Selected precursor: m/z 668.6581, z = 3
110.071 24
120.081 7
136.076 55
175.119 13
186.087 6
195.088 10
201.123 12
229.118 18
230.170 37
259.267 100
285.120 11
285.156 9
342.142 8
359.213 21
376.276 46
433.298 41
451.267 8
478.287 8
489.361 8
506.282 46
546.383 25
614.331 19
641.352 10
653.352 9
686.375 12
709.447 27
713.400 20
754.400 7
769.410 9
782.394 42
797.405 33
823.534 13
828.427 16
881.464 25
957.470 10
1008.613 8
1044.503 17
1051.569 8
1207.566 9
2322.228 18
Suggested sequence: (tmt)-EFYQYSEDVYYIR [0.99]
Modifications: a TMT 6/10/11-plex tag on the N-terminus; Chemical formula: C92[13C]4H131N18[15N]O28; Species: Bacillus subtilis; Order taken from the database: Y3-Q4, Y11-I12
Peak assignments: y1 at 175.119; y3 at 451.267; y4 at 614.331; y5 at 713.400; y6 at 828.427; y7 at 957.470; y8 at 1044.503; y9 at 1207.566; b1 at 359.213; b2 at 506.282; b4 at 797.405; a2 at 478.287; a3 at 641.352; a4 at 769.410; Imm-F at 120.081; Imm-Y at 136.076; tag ion at 230.170

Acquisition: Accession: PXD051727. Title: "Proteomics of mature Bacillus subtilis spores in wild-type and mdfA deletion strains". Organism of origin: Bacillus subtilis PY79. Conditions of this sample: strain: PY79; material: mature spores; extract: high pH reversed-phase peptide fraction; fraction: 2. Digestion of the proteins employed trypsin. Data acquired on Orbitrap Fusion.